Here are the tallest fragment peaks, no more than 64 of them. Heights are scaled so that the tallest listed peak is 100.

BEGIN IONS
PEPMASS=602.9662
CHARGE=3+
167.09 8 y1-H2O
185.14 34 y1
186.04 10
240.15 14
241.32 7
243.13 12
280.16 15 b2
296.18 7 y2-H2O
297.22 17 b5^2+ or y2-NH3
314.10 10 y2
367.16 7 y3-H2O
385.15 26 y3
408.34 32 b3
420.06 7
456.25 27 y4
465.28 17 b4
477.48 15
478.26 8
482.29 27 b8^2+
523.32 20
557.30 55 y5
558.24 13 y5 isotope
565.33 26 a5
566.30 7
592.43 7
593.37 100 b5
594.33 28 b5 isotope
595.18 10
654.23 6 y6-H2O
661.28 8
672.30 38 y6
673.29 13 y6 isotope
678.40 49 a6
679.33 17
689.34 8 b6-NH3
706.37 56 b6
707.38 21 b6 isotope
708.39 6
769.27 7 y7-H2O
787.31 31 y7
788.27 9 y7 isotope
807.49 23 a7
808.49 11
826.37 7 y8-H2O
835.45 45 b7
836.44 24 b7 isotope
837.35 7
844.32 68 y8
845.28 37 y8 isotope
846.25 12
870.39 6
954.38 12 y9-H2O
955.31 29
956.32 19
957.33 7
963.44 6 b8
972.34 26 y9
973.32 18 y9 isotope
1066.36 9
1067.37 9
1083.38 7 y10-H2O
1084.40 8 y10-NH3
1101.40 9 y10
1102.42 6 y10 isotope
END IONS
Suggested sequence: R[Label:13C(6)15N(4)]LQGQLEQGDDTAAER[Label:13C(6)15N(4)]
Match confidence: 99%
Modified residues: a heavy SILAC label on R1 and a heavy SILAC label on R16
Formula: C59[13C]12H119N17[15N]8O29
Protein match: ATP-binding cassette sub-family F member 1 (ABCF1, Q8NE71)
Location: 396-411
Species: Homo sapiens

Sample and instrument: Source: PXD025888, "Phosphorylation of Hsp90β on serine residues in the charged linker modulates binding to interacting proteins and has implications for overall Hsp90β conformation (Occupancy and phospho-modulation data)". The sample was obtained from Homo sapiens. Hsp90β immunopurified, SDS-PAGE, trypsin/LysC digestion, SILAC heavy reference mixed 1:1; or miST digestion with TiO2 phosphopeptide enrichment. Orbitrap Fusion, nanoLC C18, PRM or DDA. Measurements were performed with Orbitrap Fusion as the instrument. Fragments were measured at unit resolution, so match them within 0.5 m/z.